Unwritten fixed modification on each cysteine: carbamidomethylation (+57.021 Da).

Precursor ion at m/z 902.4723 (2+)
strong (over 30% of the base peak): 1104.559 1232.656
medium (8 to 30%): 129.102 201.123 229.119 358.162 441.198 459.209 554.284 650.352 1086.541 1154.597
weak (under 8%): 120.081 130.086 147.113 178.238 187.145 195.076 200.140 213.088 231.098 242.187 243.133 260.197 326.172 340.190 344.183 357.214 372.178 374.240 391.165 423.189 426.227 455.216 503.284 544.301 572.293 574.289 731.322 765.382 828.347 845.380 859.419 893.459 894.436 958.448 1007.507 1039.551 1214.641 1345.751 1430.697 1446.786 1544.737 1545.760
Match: DLETLKPLEDFENLK
ID confidence: 99%
Theoretical neutral mass: 1802.9302 Da
Mass error: -0.1 ppm
Intensity explained: 91%
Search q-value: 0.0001
Source protein: Acidic leucine-rich nuclear phosphoprotein 32 family member A (LOC113500458, A0A7E5WA41)
Position in protein: 97-111
Organism: Trichoplusia ni
Neutral mass: 1802.930 Da
Annotated peaks:
y1 +K 147.113
y2 +L 260.197
y3 +N 374.240
y4 +E 503.284
y5 +F 650.352
y6 +D 765.382
y8 +LE 1007.507
y9 +P 1104.559
y10 +K 1232.656
y11 +L 1345.751
y12 +T 1446.786
b2 +DL 229.119
b3 +E 358.162
b4 +T 459.209
b5 +L 572.293
b10 1154.597
b12 +FE 1430.697
y1-H2O 129.102
y1-NH3 130.086
y2-H2O 242.187
y3-NH3 357.214
y9-H2O 1086.541
y10-H2O 1214.641
b4-H2O 441.198
b5-H2O 554.284
a2 201.123
a5 544.301
ET-H2O internal 213.088
ET internal 231.098
LE internal 243.133
LET-H2O internal 326.172
PLE internal 340.190
LET internal 344.183
PLED internal 455.216
PLEDFE internal 731.322
imm. F 120.081

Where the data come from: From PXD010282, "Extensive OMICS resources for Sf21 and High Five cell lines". Species listed for the study: Spodoptera frugiperda and Trichoplusia ni. The sample: strain: High Five; material: cells; extract: tryptic peptides, high pH reversed-phase prefractionated; method: MaxQuant Andromeda peak list, HCD FTMS. Protease: trypsin. These are deconvoluted peaks, so an ion of higher charge, the precursor included, can appear at its 1+ m/z.